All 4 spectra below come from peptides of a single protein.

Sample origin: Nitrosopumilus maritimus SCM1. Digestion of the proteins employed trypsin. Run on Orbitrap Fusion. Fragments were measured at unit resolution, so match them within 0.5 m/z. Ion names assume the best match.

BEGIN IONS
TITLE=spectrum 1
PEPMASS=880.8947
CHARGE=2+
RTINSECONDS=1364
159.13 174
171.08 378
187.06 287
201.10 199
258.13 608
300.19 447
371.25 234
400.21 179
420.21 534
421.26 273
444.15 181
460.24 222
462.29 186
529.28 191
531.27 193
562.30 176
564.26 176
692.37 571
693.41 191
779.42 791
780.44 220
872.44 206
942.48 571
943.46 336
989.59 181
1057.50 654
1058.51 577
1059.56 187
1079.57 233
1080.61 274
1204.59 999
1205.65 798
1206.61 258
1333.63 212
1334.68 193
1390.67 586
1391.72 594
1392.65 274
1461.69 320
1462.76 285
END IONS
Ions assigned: 420.21: y3 | 692.37: y6 | 779.42: y7 | 942.48: y8 | 1057.50: y9 | 1204.59: y10 | 1333.63: y11 | 1390.67: y12 | 1461.69: y13 | 171.08: b2 | 300.19: b3 | 371.25: b4 | 531.27: y4-NH3 | 400.21: a5 | 529.28: a6 or y9^2 | 693.41: y6+i | 780.44: y7+i | 943.46: y8+i | 1205.65: y10+i | 1334.68: y11+i | 1391.72: y12+i | 1462.76: y13+i
Peptide: IGEAGEFDYSGSQC[Carbamidomethyl]LK [0.99]

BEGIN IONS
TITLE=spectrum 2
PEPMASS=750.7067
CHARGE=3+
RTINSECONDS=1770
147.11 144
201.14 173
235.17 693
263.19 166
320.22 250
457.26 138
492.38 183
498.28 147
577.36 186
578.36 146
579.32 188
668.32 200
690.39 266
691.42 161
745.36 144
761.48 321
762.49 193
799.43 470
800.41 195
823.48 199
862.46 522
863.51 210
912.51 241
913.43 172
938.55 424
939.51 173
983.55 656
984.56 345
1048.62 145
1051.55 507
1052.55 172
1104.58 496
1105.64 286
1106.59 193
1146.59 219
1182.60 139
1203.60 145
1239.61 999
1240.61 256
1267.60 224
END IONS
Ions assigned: 147.11: y1 | 577.36: y5 | 690.39: y6 | 761.48: y7 | 862.46: y8 | 1104.58: y11 | 1267.60: y12 | 498.28: b4 | 668.32: b6 | 799.43: b7 | 912.51: b8 | 983.55: b9 | 492.38: b9^2 | 1146.59: b10 | 1203.60: b11 | 745.36: b14^2 | 762.49: y7+i | 800.41: b7+i | 863.51: y8+i | 913.43: b8+i | 984.56: b9+i | 1105.64: y11+i
Peptide: ERPDGIMLAYGGQTALNC[Carbamidomethyl]GVK [0.99]

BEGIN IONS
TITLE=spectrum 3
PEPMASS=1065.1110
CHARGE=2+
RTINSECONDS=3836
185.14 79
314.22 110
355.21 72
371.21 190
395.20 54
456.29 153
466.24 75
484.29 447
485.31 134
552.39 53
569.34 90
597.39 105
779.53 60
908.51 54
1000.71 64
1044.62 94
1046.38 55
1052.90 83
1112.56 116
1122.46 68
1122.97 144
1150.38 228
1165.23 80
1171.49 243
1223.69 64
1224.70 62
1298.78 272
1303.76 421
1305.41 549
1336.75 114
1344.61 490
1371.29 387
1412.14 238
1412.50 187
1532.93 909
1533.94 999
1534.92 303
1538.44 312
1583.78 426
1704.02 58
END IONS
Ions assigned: 779.53: y7 | 908.51: y8 | 1223.69: y11 | 1336.75: y12 | 1532.93: y14 | 185.14: b2 | 314.22: b3 | 484.29: b5 | 597.39: b6 | 466.24: b5-H2O | 456.29: a5 | 569.34: a6 | 485.31: b5+i | 1224.70: y11+i | 1533.94: y14+i
Peptide: AIELGIPVLTTIELADSFVK [0.98]

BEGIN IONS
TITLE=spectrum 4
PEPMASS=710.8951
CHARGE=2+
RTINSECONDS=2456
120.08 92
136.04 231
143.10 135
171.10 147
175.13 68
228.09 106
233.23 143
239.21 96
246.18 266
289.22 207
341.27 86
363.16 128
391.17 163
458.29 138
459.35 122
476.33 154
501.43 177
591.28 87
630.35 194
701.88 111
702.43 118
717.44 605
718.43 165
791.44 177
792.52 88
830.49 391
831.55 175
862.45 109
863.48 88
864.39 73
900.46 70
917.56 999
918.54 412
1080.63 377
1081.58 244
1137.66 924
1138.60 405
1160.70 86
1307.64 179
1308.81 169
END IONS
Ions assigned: 175.13: y1 | 289.22: y2 | 501.43: y4 | 630.35: y5 | 717.44: y6 | 830.49: y7 | 917.56: y8 | 1080.63: y9 | 1137.66: y10 | 1307.64: y12 | 171.10: b2 | 341.27: b4 | 591.28: b6 | 791.44: b8 | 900.46: y8-NH3 | 143.10: a2 | 476.33: a5 | 701.88: precursor-H2O^2 | 136.04: imm Y | 718.43: y6+i | 792.52: b8+i | 831.55: y7+i | 918.54: y8+i | 1081.58: y9+i | 1138.60: y10+i | 1308.81: y12+i
Peptide: IGLGYSLSELVNR [0.99]

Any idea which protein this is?
Carbamoyl phosphate synthase arginine-specific large chain (Nmar_1085, A9A4K3).

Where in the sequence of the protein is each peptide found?
IGEAGEFDYSGSQCLK (20-35), ERPDGIMLAYGGQTALNCGVK (81-101), IGLGYSLSELVNR (325-337), AIELGIPVLTTIELADSFVK (1039-1058).

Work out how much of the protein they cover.
They account for 70 of the protein's 1080 residues (6%).